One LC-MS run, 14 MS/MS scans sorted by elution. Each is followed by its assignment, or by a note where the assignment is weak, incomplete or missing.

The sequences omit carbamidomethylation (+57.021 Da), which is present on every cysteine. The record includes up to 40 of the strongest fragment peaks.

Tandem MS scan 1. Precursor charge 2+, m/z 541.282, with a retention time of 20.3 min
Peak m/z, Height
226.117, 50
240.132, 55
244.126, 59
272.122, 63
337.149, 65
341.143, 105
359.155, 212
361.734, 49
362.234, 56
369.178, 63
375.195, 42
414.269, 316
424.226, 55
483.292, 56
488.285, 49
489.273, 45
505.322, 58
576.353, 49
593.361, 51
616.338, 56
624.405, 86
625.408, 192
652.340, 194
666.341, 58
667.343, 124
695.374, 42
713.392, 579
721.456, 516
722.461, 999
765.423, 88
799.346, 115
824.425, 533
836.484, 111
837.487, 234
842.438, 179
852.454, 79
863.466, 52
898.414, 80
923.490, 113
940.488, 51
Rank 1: GT(-h2o)VEPQLEAR
Certainty: 55%
Competing matches: GTVE(-h2o)PQLEAR, probability 30%; another sequence or form, probability 15%
Protein: Filamin-A (FLNA, P21333)
Annotation, assuming the first: b3 240.132; b4 369.178; y3 375.195; y4 488.285; y5 616.338; y6-H2O 695.374; y6 713.392; y7-H2O 824.425; y7 842.438; y8-H2O 923.490

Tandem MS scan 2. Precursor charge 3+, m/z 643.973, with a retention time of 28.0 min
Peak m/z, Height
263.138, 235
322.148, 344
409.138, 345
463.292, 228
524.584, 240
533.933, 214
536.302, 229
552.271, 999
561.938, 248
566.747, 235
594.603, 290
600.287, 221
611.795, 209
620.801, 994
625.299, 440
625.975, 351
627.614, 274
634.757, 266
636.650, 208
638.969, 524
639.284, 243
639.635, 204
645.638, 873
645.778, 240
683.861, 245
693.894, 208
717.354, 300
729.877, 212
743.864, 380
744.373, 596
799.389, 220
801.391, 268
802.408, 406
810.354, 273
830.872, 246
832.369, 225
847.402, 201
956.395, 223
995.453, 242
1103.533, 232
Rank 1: GGNSQFVHPSHHPEIMR
Certainty: 60%
Competing matches: another sequence or form, probability 40%
Annotation: int(HPS) 322.148; y9++ 552.271; y10-H2O++ 611.795; y10++ 620.801; y12++ 743.864; y13-NH3++ 799.389; b8-NH3 810.354; y9 1103.533

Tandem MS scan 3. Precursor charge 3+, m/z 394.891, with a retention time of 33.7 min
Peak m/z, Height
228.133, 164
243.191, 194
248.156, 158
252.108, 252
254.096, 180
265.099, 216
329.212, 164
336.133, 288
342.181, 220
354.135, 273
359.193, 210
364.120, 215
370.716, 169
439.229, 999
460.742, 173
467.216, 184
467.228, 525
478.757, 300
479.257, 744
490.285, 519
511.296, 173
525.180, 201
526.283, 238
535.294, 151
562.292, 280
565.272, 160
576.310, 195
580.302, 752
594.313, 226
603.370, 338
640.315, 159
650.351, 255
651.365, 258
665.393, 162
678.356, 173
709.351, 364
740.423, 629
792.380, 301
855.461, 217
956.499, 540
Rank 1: ILTDHILETK
Certainty: 99%
Competing matches: nothing close
Monoisotopic mass: 1181.6656 Da | Matched intensity: 44% | Backbone bonds with an ion: 7 of 9
Annotation: y2 248.156; y3-H2O 359.193; y6++ 370.716; y8++ 478.757; int(DHIL) 479.257; y4 490.285; y9-H2O++ 526.283; y9++ 535.294; b5-H2O 562.292; b5 580.302; y5 603.370; y6 740.423; y7 855.461; y8 956.499

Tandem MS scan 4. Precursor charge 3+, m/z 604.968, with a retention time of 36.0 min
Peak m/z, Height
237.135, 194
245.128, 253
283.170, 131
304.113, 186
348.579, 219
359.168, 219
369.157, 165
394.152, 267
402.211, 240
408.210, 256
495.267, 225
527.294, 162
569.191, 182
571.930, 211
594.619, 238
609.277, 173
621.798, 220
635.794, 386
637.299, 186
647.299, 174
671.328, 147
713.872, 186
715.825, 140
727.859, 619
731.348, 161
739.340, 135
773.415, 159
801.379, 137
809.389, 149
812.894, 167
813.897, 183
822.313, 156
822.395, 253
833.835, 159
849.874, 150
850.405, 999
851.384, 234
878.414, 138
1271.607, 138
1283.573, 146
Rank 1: LGGMLAGHSESGGELIER
Certainty: 85%
Competing matches: another sequence or form, probability 15%
Monoisotopic mass: 1811.8836 Da | Matched intensity: 34% | Backbone bonds with an ion: 6 of 17 | Protein: GMP reductase 2 (GMPR2, Q9P2T1)
Annotation: int(SES) 304.113; b4 359.168; y12++ 635.794; y13++ 671.328; y14++ 727.859; y7 773.415; y16-H2O++ 812.894; y17++ 850.405; b14 1283.573

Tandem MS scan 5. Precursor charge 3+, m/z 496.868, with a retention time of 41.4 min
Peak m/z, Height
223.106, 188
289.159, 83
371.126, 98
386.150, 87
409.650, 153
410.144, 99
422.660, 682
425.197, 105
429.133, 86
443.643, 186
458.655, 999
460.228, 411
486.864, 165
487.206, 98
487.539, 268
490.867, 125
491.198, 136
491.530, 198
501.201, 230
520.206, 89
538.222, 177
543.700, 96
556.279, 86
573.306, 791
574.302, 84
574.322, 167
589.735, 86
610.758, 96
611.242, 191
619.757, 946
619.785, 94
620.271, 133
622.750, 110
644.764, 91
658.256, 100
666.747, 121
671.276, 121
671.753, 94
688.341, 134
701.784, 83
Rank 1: SYYSVYDLGNNR and a calcium ion in place of two protons (+37.947 Da), position not fixed by the fragments
Certainty: 90%
Competing matches: nothing close
Protein: Gastricsin (PGC, P20142)
Annotation: a2 223.106; y2 289.159; y4 460.228; prec-H2O+++ 490.867; prec-NH3+++ 491.198; prec-NH3+++ isotope 491.530; b4 501.201; y9++ 538.222; y5-NH3 556.279; y5 573.306; y10-H2O++ 610.758; y10-NH3++ 611.242; y10++ 619.757

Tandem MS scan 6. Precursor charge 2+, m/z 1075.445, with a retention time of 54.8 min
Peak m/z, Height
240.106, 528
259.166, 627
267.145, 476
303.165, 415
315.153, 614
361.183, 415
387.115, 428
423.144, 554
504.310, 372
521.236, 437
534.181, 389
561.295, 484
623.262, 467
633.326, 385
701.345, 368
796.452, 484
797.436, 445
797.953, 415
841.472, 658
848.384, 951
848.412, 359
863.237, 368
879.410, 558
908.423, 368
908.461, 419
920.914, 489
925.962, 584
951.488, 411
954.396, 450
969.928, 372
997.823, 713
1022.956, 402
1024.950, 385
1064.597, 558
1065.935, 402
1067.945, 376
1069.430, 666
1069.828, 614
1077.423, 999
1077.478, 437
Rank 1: no peptide assigned

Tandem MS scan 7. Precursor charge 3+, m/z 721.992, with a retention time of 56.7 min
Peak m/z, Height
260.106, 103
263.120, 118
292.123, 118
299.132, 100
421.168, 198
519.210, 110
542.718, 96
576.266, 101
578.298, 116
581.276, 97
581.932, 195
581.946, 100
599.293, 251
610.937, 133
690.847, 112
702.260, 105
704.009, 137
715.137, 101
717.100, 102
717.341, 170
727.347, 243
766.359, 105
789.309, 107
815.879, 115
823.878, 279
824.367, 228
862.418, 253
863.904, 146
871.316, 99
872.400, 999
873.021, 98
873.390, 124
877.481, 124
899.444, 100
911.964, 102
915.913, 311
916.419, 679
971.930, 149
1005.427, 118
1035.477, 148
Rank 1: GFESPSDN(deam)SSAMLLQWHEK
Certainty: 80%
Competing matches: another sequence or form, probability 20%
Annotation: b4 421.168; y9++ 578.298; y4-H2O 581.276; y4 599.293; y5 727.347; y14++ 823.878; y15++ 872.400; y16++ 915.913; y16++ isotope 916.419; y17-NH3++ 971.930

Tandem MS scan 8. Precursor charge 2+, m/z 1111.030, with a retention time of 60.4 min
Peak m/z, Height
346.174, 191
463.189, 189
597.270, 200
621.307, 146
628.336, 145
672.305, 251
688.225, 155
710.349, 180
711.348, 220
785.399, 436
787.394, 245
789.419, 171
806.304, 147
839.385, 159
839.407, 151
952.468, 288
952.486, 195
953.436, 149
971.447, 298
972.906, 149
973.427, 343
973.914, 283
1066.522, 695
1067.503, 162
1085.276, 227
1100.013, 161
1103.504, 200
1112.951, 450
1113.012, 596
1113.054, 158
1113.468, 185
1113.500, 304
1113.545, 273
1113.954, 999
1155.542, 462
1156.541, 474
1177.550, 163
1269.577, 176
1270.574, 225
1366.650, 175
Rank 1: FYSQAIELNPSN(deam)AIYYGNR
Certainty: 80%
Competing matches: another sequence or form, probability 20%
Annotation: b5 597.270; y5 672.305; b6 710.349; y6 785.399; b7 839.385; y7-NH3 839.407; b8 952.486; y8 971.447; b9 1066.522; y10 1155.542; y10 isotope 1156.541; y11 1269.577; y11 isotope 1270.574

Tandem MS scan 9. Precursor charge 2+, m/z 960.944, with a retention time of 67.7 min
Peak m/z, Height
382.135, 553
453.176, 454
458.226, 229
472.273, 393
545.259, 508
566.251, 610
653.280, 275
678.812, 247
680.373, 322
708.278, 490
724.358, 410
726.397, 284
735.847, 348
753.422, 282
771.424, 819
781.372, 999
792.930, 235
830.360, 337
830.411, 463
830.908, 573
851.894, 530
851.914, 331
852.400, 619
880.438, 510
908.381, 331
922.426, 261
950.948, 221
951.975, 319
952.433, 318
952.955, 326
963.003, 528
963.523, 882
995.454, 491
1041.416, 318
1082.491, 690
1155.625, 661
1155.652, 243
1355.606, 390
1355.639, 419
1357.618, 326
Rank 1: W(diox)YAICLSDVGDYEGIK
Certainty: 90%
Competing matches: nothing close
Monoisotopic mass: 1919.8611 Da | Matched intensity: 44% | Backbone bonds with an ion: 9 of 15 | Protein: Regulator of microtubule dynamics protein 1 (RMDN1, Q96DB5)
Annotation: b2 382.135; b3 453.176; b4 566.251; b5-H2O 708.278; y6 724.358; y7 781.372; y15++ 851.894; y15++ isotope 852.400; y8 880.438; b7-H2O 908.381; prec-NH3++ 952.433; y9 995.454; b8 1041.416; y10 1082.491; y12 1355.606

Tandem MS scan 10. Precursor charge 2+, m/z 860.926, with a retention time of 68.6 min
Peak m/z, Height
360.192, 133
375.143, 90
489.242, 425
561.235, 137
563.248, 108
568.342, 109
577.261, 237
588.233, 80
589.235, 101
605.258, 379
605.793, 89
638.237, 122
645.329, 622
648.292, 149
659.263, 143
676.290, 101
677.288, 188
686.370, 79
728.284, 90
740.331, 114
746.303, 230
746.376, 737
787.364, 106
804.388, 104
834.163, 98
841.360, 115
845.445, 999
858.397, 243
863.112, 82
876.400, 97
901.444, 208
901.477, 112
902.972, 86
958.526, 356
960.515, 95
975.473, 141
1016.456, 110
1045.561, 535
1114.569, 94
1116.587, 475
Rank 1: LDDNFASIVTGVEQGR
Certainty: 99%
Competing matches: nothing close
Monoisotopic mass: 1719.8428 Da | Matched intensity: 73% | Backbone bonds with an ion: 9 of 15 | Protein: Potassium-transporting ATPase alpha chain 1 (ATP4A, P20648)
Annotation: y3 360.192; y4 489.242; a5 577.261; b5-NH3 588.233; b5 605.258; y6 645.329; a6 648.292; b6-NH3 659.263; b6 676.290; b7-NH3 746.303; y7 746.376; y15++ 804.388; y8 845.445; b8-H2O 858.397; b8 876.400; y9 958.526; b9 975.473; y10 1045.561; y11 1116.587

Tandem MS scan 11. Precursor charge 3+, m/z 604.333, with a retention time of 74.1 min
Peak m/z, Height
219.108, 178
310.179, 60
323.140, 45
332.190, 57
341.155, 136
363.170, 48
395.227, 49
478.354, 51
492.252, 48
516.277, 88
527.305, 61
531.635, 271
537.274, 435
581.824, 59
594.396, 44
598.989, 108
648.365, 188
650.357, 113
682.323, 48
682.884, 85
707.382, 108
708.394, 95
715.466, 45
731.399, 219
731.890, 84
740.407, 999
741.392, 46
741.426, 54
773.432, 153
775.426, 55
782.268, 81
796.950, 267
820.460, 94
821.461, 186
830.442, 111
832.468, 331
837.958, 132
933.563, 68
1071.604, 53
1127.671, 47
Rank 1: FALPSPQHILGLPVGQH
Certainty: 99%
Competing matches: nothing close
Monoisotopic mass: 1809.9890 Da | Matched intensity: 67% | Backbone bonds with an ion: 11 of 16 | Protein: NADH-cytochrome b5 reductase 3 (CYB5R3, P00387)
Annotation: y3 341.155; int(LPSP) 395.227; b5 516.277; y10-NH3++ 527.305; y15+++ 531.635; y5 537.274; y12++ 648.365; y6 650.357; y13-H2O++ 682.884; y7 707.382; y14-H2O++ 731.399; y14-NH3++ 731.890; y14++ 740.407; b7 741.392; y15++ 796.950; y8 820.460; y16++ 832.468; y9 933.563

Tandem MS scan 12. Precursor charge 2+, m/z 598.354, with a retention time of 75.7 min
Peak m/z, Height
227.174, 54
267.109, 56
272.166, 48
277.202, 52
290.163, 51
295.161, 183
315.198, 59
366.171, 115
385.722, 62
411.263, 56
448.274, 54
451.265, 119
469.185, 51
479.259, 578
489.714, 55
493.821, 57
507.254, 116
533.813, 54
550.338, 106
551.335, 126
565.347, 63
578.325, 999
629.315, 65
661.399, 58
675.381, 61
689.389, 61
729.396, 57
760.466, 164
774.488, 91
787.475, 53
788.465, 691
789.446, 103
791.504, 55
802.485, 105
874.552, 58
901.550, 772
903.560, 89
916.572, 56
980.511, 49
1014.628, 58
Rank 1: VLEHVPLLLY
Certainty: 99%
Competing matches: nothing close
Monoisotopic mass: 1194.7012 Da | Matched intensity: 65% | Backbone bonds with an ion: 6 of 9 | Protein: Small integral membrane protein 11 (SMIM11, P58511)
Annotation: int(LL) 227.174; int(EH) 267.109; y2 295.161; a4 451.265; b4 479.259; b5 578.325; b6 675.381; a7 760.466; b7 788.465; b8 901.550; b9 1014.628

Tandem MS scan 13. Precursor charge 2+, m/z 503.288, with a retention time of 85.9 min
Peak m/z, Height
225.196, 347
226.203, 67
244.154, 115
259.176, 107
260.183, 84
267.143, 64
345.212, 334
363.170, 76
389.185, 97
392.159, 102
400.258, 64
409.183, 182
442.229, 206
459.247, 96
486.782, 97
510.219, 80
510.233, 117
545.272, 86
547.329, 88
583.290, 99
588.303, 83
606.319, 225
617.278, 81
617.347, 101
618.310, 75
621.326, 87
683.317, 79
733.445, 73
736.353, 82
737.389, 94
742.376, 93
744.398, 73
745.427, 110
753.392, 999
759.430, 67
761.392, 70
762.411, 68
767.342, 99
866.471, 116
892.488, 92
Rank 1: (+26)-ILFFNTPK
Certainty: 85%
Competing matches: another sequence or form, probability 15%
Monoisotopic mass: 1004.5695 Da | Matched intensity: 57% | Backbone bonds with an ion: 6 of 7 | Protein: 26S proteasome non-ATPase regulatory subunit 8 (PSMD8, P48556)
Annotation: a2 225.196; y3 345.212; b3 400.258; int(FFN) 409.183; y4-NH3 442.229; int(FFNT) 510.233; b4 547.329; y5-H2O 588.303; y5 606.319; y6-NH3 736.353; b6-H2O 744.398; y6 753.392; b6 762.411; y7 866.471

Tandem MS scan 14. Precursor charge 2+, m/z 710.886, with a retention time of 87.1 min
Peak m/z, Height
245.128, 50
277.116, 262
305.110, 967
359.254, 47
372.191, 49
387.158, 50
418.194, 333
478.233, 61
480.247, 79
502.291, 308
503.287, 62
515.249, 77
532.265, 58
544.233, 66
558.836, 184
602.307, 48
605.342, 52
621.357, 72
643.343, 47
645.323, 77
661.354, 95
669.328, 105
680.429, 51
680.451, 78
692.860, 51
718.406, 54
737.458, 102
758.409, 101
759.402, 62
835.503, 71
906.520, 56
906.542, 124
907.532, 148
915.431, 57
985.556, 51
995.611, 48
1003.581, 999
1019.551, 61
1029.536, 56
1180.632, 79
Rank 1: (+26)-YDLPATIDFIVK
Certainty: 90%
Competing matches: nothing close
Monoisotopic mass: 1419.7650 Da | Matched intensity: 67% | Backbone bonds with an ion: 6 of 11 | Protein: Gastric triacylglycerol lipase (LIPF, P07098)
Annotation: a2 277.116; b2 305.110; b3 418.194; y9++ 502.291; b4 515.249; y10++ 558.836; y5 621.357; int(PATIDF) 645.323; b6-H2O 669.328; y7 835.503; y8 906.520; b8 915.431; y9-H2O 985.556; y9 1003.581

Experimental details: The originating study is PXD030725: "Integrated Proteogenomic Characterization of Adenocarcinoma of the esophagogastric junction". The analysed material came from Homo sapiens. Experimental condition: material: esophagogastric junction tissue. Cleaved with trypsin. The peptides were measured on autoflex.